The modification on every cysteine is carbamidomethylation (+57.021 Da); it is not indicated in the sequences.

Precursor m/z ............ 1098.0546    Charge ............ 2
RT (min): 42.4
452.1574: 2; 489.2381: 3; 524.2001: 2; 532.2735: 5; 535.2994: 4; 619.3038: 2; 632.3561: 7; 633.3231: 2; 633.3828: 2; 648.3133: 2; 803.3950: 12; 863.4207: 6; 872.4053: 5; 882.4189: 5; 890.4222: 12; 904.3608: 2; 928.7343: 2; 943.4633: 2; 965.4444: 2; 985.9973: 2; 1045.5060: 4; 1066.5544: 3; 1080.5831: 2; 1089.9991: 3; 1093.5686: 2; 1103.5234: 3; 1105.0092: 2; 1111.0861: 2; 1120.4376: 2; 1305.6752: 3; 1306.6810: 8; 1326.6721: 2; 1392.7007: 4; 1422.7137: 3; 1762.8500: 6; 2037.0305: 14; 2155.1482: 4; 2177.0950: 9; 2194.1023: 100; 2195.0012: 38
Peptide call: ASPLYDGVSPAALATEYAATAR [90%]
PTMs: none
Elemental formula: C97H151N25O33
Monoisotopic mass: 2194.0906 Da
Precursor mass error: +1.8 ppm
Matched intensity: 21%
Cleavages seen: 6 of 21
Protein match: Pyridine nucleotide-disulfide oxidoreductase (CCNA_01598, A0A0H3C8H6)
Location: 455-476
Protein's organism: Caulobacter vibrioides
Observed mass: 2194.095 Da
Order not fixed by the main ion series: A1-S2, P3-Y5, D6-V8, P10-A12, L13-A14, T15-R22
Fragment matches:
- 882.4189: y8
- 1066.5544: y10 +LA
- 1305.6752: y13 +PAA
- 1392.7007: y14 +S
- 2037.0305: y20
- 532.2735: b5
- 803.3950: b8 +DGV
- 890.4222: b9 +S
- 872.4053: b9-H2O
Another precursor seems to contribute: FFSCSFGATDTICAPGGVFR, charge 2, m/z 1099.00; its peaks: y5 535.2994, y8 863.4207, b8 904.3608, b10 1120.4376

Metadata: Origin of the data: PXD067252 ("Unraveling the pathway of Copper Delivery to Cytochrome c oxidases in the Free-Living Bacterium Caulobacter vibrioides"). Derived from Caulobacter vibrioides NA1000. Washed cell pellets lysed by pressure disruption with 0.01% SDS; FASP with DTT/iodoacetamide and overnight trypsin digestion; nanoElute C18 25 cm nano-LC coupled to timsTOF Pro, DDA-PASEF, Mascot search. Digestion: trypsin. Spectra were acquired on timsTOF Pro.